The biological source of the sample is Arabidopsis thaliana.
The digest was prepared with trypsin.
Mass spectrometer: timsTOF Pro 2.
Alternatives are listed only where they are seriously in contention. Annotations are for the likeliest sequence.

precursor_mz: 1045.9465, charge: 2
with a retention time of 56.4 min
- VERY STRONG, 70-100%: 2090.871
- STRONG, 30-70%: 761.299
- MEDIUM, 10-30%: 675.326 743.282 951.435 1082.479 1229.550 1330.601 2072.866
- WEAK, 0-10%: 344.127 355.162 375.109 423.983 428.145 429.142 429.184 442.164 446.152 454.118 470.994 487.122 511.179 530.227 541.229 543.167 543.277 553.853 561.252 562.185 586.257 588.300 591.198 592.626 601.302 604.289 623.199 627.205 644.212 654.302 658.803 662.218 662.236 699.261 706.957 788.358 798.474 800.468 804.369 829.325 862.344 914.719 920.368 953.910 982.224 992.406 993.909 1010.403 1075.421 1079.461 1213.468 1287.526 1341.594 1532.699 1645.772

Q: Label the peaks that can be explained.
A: {"588.300": "y5+", "675.326": "y6+ +S", "804.369": "y7+ +E", "951.435": "y8+ +F", "1082.479": "y9+ +M", "1229.550": "y10+ +F", "1330.601": "y11+ +T", "1645.772": "y14+ +DTV", "446.152": "b5+", "662.218": "b7+ +DT", "761.299": "b8+ +V", "862.344": "b9+ +T", "1287.526": "b12+ +FMF", "428.145": "b5-H2O+", "543.167": "b6-H2O+", "644.212": "b7-H2O+", "743.282": "b8-H2O+"}

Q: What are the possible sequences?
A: ADDGSDTVTFMFESPTQDK (confidence 99%)

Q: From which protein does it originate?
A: Proliferating cell nuclear antigen 2 (PCNA2, Q9ZW35), residues 92 to 110.

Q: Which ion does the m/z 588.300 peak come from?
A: At m/z 588.300: y5+, corresponding to the last 5 residues (PTQDK), charge 1+.